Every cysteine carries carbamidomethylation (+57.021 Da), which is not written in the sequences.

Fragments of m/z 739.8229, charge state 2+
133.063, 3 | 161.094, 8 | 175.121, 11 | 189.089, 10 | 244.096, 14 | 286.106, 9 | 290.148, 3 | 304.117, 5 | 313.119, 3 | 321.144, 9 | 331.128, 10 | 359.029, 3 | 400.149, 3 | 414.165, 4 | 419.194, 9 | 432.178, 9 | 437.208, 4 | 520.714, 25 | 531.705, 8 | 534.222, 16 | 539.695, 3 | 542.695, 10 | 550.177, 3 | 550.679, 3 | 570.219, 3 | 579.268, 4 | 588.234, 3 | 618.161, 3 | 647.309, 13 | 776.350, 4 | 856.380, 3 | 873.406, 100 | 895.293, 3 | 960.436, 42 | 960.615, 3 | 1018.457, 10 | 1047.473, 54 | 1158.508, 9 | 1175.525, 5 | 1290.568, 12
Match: TSDQSSPEIDEDR
Probability: 99%
PTMs: none; Calculated monoisotopic mass: 1477.6169 Da; Matched intensity: 80%; Neutral mass: 1477.631 Da; Residues the ladder does not order: T1-S2
Marked peaks:
- a2, 161.094
- y1, 175.121
- b2, 189.089
- internal DQ, 244.096
- b3-H2O, 286.106
- y2, 290.148
- b3, 304.117
- internal SDQ-H2O, 313.119
- internal SDQ, 331.128
- b4-H2O, 414.165
- y3, 419.194
- b4, 432.178
- y7++, 437.208
- y4, 534.222
- y10-H2O++, 579.268
- b6-H2O, 588.234
- y5, 647.309
- y6, 776.350
- y7-NH3, 856.380
- y7, 873.406
- y8, 960.436
- y9, 1047.473
- y10-NH3, 1158.508
- y10, 1175.525
- y11, 1290.568

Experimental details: The biological source of the sample is Homo sapiens. Tandem mass spectra were obtained by HCD.